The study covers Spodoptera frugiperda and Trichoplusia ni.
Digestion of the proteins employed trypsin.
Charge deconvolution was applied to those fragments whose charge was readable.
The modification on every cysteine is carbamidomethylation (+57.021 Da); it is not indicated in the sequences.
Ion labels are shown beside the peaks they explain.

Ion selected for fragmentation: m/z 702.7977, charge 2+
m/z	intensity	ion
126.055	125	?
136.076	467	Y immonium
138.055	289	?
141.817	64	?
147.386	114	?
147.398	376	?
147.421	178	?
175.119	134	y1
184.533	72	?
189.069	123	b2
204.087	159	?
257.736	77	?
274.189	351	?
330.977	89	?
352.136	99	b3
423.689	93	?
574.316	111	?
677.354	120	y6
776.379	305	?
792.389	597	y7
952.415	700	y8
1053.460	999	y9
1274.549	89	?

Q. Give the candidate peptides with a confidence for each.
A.
#1 MGYTCDSSQSIR [99%]

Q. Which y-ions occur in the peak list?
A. y1, y6, y7, y8 and y9.

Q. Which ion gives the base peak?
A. mz=1053.460; ion=y9; description=the last 9 residues (TCDSSQSIR), charge 1+